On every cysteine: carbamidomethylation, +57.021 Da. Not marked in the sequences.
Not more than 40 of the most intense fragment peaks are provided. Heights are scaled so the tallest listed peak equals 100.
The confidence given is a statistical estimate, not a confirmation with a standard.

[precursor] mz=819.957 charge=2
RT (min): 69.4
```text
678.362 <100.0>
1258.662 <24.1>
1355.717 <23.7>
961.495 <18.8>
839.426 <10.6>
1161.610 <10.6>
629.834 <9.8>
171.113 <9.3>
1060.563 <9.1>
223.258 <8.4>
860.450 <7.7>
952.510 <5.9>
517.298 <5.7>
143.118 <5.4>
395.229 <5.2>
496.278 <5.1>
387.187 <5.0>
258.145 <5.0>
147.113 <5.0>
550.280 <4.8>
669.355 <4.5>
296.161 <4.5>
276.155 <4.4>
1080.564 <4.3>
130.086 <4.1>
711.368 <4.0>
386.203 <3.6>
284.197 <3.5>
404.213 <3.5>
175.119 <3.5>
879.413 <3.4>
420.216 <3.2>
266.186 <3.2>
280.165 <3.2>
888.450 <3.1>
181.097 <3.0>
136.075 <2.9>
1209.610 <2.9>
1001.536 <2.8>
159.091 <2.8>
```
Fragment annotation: y_1 +K 147.113; y_2 +E 276.155; y_3 +Q 404.213; y_4 +L 517.298; y_7 +SQQ 860.450; y_8 +T 961.495; y_9 +V 1060.563; y_10 +T 1161.610; y_11 +P 1258.662; y_11^2+ 629.834; y_12 +P 1355.717; y_12^2+ 678.362; b_2 +GL 171.113; b_3 +L 284.197; y_1-NH3 130.086; y_2-H2O 258.145; y_3-H2O 386.203; y_3-NH3 387.187; y_12-H2O^2+ 669.355; b_3-H2O 266.186; a_2 143.118; internal-PPT 296.161; internal-PPTV 395.229; internal-PPTVT 496.278
Suggested sequence: GLLPPTVTSQQLQEK - secure
Modified residues: none; Share of listed intensity explained: 80%; Precursor neutral mass: 1637.899 Da

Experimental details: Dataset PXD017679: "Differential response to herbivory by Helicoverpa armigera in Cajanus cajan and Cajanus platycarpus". The biological material was derived from Cajanus cajan. Experimental condition: material: leaf. Enzymatic digestion was performed using trypsin. The experiment used Q Exactive HF as its mass spectrometer.